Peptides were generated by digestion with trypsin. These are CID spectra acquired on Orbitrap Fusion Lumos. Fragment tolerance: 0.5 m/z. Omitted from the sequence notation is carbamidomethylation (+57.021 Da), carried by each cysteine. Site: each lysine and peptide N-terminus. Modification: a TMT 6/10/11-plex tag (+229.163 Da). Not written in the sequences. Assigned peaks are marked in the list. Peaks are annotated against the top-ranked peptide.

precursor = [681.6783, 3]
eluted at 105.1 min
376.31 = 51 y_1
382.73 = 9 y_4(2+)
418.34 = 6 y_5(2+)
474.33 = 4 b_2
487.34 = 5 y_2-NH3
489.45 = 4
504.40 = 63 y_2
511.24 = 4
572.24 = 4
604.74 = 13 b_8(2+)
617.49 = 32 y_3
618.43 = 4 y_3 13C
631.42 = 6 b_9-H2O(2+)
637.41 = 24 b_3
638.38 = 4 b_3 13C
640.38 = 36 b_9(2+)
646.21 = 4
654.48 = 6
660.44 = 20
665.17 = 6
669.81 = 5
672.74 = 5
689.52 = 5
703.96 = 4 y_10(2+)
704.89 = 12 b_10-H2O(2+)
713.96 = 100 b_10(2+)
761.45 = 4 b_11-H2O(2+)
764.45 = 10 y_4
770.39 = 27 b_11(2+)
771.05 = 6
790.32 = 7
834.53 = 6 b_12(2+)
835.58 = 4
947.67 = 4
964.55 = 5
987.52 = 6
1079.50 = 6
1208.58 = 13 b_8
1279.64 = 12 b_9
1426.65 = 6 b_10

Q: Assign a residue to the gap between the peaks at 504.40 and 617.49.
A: gap=113.09; residue=leucine or isoleucine (L/I); residue mass=113.08

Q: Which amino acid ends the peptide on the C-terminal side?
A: K, that is, lysine.

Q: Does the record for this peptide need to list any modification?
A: Yes, it is modified: oxidation on M10.

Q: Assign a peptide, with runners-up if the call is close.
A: LMYPDDDEAM[Oxidation]LQK
Confidence in the match: 99%

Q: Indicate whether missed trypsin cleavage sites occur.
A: Zero.